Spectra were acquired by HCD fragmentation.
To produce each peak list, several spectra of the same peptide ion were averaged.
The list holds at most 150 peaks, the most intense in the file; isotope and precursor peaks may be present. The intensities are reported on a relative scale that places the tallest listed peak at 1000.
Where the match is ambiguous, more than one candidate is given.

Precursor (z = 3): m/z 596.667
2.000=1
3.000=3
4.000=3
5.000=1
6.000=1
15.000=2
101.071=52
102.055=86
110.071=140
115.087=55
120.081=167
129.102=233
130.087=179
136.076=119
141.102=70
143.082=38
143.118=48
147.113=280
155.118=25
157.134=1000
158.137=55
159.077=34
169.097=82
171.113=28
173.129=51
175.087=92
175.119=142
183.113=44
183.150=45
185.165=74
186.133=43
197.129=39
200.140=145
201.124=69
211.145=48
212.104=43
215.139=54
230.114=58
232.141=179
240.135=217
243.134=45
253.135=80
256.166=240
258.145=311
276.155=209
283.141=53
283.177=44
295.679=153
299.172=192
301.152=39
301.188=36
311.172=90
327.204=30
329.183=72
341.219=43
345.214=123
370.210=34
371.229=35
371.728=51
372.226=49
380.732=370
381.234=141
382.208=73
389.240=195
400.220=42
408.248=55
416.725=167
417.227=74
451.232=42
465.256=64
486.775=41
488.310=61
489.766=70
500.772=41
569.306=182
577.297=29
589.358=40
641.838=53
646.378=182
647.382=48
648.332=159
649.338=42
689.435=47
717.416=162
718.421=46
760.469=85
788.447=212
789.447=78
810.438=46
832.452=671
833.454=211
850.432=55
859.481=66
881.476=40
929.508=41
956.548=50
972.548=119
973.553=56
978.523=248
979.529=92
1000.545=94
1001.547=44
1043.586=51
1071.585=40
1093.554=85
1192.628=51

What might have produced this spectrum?
1) ALAINLVDPAAAGTVIEK, carrying a sodium ion in place of a proton (+21.982 Da) at an undetermined site | 0.99

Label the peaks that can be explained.
* 157.134 = a2
* 832.452 = b8
* 258.145 = y2-H2O
* 147.113 = y1
* 256.166 = b3
* 129.102 = y1-H2O
* 240.135 = int(PAA)
* 788.447 = y8
* 833.454 = b8 iso1
* 276.155 = y2
* 389.240 = y3
* 299.172 = int(AIN)
* 646.378 = y6
* 130.087 = y1-NH3
* 717.416 = y7
* 972.548 = a10
* 1000.545 = b10
* 311.172 = int(PAAA)
* 102.055 = imm(E)
* 1093.554 = y11
* 169.097 = int(PA)
* 789.447 = y8 iso1
* 329.183 = int(AGTV)
* 141.102 = int(PA-CO)
* 201.124 = int(TV)
* 859.481 = y9
* 488.310 = y4
* 230.114 = int(AGT)
* 973.553 = a10 iso1
* 158.137 = a2 iso1
* 115.087 = int(AA-CO)
* 215.139 = int(IE-CO)
* 1043.586 = a11
* 173.129 = int(TV-CO)
* 1192.628 = y12
* 956.548 = y10
* 647.382 = y6 iso1
* 718.421 = y7 iso1
* 243.134 = int(IE)
* 183.113 = int(TV-H2O)
* 1001.547 = b10 iso1
* 212.104 = int(AGT-H2O)
* 341.219 = int(INL)
* 929.508 = b9
* 1071.585 = b11
* 589.358 = y5
* 301.152 = int(AAGT)
* 143.082 = int(AA)
* 371.229 = y3-H2O
* 159.077 = int(GT)
* 327.204 = int(NLV)